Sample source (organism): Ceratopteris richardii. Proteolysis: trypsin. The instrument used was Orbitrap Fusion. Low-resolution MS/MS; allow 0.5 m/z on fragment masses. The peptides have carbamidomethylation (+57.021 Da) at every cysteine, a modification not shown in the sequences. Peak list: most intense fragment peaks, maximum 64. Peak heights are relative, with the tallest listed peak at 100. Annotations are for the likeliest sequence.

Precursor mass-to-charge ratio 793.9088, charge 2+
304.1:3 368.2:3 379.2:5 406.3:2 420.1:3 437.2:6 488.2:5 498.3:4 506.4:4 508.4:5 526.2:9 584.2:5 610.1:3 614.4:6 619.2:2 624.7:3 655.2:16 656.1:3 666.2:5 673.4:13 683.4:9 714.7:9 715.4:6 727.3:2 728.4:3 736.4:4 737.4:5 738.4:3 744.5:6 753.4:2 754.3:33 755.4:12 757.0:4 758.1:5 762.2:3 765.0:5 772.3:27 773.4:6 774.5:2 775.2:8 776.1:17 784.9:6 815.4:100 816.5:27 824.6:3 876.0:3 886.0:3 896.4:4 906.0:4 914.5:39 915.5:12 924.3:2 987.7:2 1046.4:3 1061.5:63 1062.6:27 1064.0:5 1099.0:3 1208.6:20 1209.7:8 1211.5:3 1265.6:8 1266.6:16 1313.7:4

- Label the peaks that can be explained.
  619.2: y(5)
815.4: y(7)
914.5: y(8)
1061.5: y(9)
1208.6: y(10)
1265.6: y(11)
714.7: y(12)++
379.2: b(4)
526.2: b(5)
673.4: b(6)
772.3: b(7)
488.2: y(4)-H2O
896.4: y(8)-H2O
304.1: b(3)-H2O
655.2: b(6)-H2O
754.3: b(7)-H2O
784.9: precursor-H2O++
656.1: b(6)-H2O isotope
755.4: b(7)-H2O isotope
773.4: b(7) isotope
816.5: y(7) isotope
915.5: y(8) isotope
1062.6: y(9) isotope
1209.7: y(10) isotope

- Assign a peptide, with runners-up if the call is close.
  1. ASYGFFVPVLETEK, 0.99